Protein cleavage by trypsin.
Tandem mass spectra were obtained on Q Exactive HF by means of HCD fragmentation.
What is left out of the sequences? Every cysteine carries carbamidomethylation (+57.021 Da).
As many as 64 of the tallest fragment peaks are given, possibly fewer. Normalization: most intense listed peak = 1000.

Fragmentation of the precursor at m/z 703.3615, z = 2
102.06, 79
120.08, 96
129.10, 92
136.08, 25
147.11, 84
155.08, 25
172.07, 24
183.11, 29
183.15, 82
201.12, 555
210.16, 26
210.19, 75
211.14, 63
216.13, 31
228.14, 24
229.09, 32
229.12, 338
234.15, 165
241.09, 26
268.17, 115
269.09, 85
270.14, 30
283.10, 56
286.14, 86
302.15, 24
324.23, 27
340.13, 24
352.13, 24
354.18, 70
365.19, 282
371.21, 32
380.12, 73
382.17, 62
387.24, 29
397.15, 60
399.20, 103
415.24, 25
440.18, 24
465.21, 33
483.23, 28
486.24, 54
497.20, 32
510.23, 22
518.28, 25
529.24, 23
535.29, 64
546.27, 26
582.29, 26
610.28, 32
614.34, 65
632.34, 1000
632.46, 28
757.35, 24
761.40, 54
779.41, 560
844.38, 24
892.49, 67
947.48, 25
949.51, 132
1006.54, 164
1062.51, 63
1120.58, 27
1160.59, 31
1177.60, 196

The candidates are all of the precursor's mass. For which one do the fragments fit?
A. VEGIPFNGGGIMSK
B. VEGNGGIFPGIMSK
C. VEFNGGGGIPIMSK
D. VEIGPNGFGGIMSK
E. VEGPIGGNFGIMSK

The answer is B, VEGNGGIFPGIMSK. For the b and y ions, the match counts are 8 for A, 13 for B, 5 for C, 6 for D and 8 for E.

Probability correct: 99%
Assigned peaks:
immonium E: 102.06
immonium F: 120.08
y1-H2O: 129.10
y1: 147.11
int. PG: 155.08
int. GN: 172.07
a2: 201.12
y2-H2O: 216.13
int. GGI: 228.14
int. GNG: 229.09
b2: 229.12
y2: 234.15
int. PGI: 268.17
b3: 286.14
int. FPG: 302.15
y3: 365.19
b4-H2O: 382.17
int. PGIM: 399.20
int. GIFP: 415.24
b5-NH3: 440.18
int. PGIMS: 486.24
b6-NH3: 497.20
y5: 535.29
y6-H2O: 614.34
y6: 632.34
b8-NH3: 757.35
y7-H2O: 761.40
y7: 779.41
y8: 892.49
y9: 949.51
y10: 1006.54
y11: 1120.58
y12-NH3: 1160.59
y12: 1177.60